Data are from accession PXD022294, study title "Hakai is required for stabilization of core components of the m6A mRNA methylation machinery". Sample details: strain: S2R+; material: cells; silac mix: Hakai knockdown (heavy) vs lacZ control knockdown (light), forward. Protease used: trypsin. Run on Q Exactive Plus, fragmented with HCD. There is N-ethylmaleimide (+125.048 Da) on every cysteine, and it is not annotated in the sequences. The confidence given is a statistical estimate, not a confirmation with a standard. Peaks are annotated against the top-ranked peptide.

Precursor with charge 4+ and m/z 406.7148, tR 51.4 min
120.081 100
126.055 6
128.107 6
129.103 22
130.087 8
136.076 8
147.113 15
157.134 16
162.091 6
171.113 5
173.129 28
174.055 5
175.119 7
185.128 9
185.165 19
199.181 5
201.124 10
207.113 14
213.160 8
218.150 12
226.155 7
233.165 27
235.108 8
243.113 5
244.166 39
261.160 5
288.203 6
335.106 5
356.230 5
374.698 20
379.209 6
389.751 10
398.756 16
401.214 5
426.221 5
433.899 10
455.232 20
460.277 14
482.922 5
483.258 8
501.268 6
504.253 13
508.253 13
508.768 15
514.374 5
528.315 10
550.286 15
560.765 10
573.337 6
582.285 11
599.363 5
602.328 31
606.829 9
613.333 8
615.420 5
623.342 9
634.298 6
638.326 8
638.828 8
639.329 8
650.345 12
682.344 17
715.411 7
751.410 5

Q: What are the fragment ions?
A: 147.11 is y1+, 244.17 is y2+, 501.27 is y4+, 638.33 is y5+, 751.41 is y6+, 508.77 is y8++, 582.29 is y9++, 638.83 is y10++, 426.22 is y10+++, 682.34 is y11++, 455.23 is y11+++, 504.25 is y12+++, 261.16 is b2+, 129.10 is y1-H2O+, 130.09 is y1-NH3+, 226.16 is y2-H2O+, 483.26 is y4-H2O+, 550.29 is y9-CH4SO++, 606.83 is y10-CH4SO++, 650.35 is y11-CH4SO++, 233.17 is a2+, 379.21 is int HQI, 508.25 is int IHQE, 120.08 is F immonium, 639.33 is y10++ iso1

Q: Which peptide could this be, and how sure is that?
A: LFSLM[Oxidation]HQIHQEPK
P(correct): 99%